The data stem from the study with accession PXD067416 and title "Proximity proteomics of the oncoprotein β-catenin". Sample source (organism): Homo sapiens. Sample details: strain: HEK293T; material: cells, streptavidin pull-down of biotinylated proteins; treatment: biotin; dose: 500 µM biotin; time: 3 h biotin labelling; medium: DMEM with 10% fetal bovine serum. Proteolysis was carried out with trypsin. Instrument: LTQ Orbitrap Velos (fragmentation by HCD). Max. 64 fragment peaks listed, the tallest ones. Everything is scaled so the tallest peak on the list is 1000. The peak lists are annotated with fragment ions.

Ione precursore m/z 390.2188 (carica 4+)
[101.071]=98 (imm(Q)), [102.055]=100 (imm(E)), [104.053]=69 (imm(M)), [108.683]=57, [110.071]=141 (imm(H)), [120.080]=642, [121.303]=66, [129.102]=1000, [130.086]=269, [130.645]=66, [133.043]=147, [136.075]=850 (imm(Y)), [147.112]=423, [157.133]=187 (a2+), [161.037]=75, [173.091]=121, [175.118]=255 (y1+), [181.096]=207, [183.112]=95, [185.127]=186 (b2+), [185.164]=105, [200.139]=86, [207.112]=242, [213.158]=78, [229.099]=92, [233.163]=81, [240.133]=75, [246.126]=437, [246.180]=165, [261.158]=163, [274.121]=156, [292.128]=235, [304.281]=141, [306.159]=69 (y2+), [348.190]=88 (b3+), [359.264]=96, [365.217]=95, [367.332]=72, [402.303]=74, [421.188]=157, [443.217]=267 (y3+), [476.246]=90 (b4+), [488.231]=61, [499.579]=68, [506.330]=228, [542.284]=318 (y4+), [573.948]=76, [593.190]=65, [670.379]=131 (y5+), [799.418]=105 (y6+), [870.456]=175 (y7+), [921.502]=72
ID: LAYQVLAEKVHMR
Match confidence: near certain, 99%
Modifications: none
Formula: C70H116N20O18S
Calculated mass: 1556.8497 Da
Share of listed intensity explained: 33%
Source protein: Condensin complex subunit 3 (NCAPG, Q9BPX3)
Residues: 227-239
Organism: Homo sapiens
Residues whose order the peaks leave open: L1-A2, V5-L6